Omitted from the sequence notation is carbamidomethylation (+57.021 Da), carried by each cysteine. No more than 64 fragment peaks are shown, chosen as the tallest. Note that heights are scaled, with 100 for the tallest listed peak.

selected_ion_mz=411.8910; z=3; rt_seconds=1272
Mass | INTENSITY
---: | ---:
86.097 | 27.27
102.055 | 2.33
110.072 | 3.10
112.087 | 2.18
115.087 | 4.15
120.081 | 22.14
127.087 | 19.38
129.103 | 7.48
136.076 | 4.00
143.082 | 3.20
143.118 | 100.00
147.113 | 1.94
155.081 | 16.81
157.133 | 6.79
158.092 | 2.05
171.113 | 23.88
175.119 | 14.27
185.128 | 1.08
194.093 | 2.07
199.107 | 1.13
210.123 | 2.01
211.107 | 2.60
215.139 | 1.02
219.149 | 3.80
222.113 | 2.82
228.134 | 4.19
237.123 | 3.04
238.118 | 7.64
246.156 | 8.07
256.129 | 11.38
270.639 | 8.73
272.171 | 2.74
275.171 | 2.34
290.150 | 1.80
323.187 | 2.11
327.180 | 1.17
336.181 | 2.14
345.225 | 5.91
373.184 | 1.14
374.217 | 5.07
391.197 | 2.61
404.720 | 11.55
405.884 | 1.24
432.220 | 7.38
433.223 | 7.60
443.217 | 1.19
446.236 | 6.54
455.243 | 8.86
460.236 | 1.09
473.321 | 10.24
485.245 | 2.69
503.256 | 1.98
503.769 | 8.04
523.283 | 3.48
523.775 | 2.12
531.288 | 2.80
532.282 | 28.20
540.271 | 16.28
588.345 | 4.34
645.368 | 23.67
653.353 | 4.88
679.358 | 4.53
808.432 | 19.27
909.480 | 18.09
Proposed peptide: GIGPTYGDKVAR
Chance of being right: 99%
Close rivals: n/a
Modified residues: none
Molecular formula: C54H88N16O17
Monoisotopic mass: 1232.6513 Da
Mass error: -0.1 ppm
Explained intensity: 73%
Backbone bonds with an ion: 10 of 11
Organism: Frankia alni
Measured neutral mass: 1232.651 Da
Stretches of unproven order: G1-I2
Ion assignments:
175.119: y1+
246.156: y2+
345.225: y3+
473.321: y4+
588.345: y5+
645.368: y6+
323.187: y6++
808.432: y7+
404.720: y7++
909.480: y8+
455.243: y8++
503.769: y9++
336.181: y9+++
532.282: y10++
171.113: b2+
228.134: b3+
158.092: y1-NH3+
446.236: y8-H2O++
210.123: b3-H2O+
143.118: a2+
405.884: parent-H2O+++
127.087: int(GP-CO)
155.081: int(GP)
199.107: int(PT)
238.118: int(GPT-H2O)
256.129: int(GPT)
86.097: L/I immonium
112.087: R-NH3 immonium
136.076: Y immonium

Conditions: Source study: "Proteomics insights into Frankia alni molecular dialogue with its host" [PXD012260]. Organism(s): Frankia alni ACN14a. Conditions of this sample: strain: ACN14a. The peptides result from digestion with trypsin. Spectra were acquired on Q Exactive.